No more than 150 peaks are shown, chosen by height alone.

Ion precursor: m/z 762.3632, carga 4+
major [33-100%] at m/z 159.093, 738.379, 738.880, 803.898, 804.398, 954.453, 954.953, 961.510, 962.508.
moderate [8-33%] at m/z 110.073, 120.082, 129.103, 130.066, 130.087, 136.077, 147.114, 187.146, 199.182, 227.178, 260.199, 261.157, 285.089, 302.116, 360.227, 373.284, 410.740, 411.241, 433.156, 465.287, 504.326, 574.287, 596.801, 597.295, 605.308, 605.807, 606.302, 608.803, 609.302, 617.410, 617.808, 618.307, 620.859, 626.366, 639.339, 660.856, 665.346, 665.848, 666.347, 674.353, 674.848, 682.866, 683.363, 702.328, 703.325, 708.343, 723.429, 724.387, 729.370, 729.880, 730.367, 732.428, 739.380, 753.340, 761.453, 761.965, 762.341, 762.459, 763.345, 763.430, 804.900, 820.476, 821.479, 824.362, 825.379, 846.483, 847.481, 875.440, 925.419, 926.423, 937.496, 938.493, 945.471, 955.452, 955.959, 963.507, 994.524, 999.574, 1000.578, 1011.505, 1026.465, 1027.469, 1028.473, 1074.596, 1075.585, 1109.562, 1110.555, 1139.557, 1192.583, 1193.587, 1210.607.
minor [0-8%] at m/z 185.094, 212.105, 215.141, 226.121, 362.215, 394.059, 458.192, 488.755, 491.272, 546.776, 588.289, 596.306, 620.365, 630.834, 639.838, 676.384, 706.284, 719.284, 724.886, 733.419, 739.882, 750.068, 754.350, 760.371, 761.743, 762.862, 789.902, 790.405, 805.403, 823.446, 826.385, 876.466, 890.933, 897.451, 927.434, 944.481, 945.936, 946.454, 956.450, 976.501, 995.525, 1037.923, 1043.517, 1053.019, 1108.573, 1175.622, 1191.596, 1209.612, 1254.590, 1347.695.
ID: RYLFTGHTNGSIQMWDLTTAM[+15.9949]DMVNK (confidence 0.95)
Mods: oxidation on M21
Molecular formula: C132H204N36O41S3
Calculated mass: 3045.4147 Da
Matched intensity: 47%
Source protein: BTB/POZ domain-containing protein KCTD3 (KCTD3, Q9Y597)
Residues: 553-578
Neutral mass: 3045.424 Da
Ion assignments: 147.114 -> y1, 261.157 -> y2, 360.227 -> y3, 491.272 -> y4, 606.302 -> y5, 753.340 -> y6, 824.362 -> y7, 925.419 -> y8, 1026.465 -> y9, 1139.557 -> y10, 1254.590 -> y11, 738.379 -> b6, 875.440 -> b7, 976.501 -> b8, 488.755 -> b8++, 574.287 -> b10++, 617.808 -> b11++, 1347.695 -> b12, 674.353 -> b12++, 803.898 -> b14++, 954.453 -> b16++, 129.103 -> y1-H2O, 130.087 -> y1-NH3, 588.289 -> y5-H2O, 760.371 -> y7-CH4SO, 608.803 -> b11-H2O++, 609.302 -> b11-NH3++, 665.346 -> b12-H2O++, 729.370 -> b13-H2O++, 945.936 -> b16-NH3++, 1053.019 -> b18-NH3++, 187.146 -> int LT-CO, 215.141 -> int LT, 302.116 -> int WD, 433.156 -> int MWD, 110.073 -> imm. H, 120.082 -> imm. F, 136.077 -> imm. Y, 159.093 -> imm. W, 618.307 -> b11++ 13C, 665.848 -> b12-H2O++ 13C, 666.347 -> b12-H2O++ 13C2, 674.848 -> b12++ 13C, 739.380 -> b6 13C, 754.350 -> y6 13C, 804.398 -> b14++ 13C, 804.900 -> b14++ 13C2, 805.403 -> b14++ 13C3, 926.423 -> y8 13C, 927.434 -> y8 13C2, 954.953 -> b16++ 13C, 955.452 -> b16++ 13C2, 955.959 -> b16++ 13C3, 1027.469 -> y9 13C, 1028.473 -> y9 13C2

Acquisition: The sample originates from Homo sapiens. For digestion, trypsin was used. Fragmentation by HCD.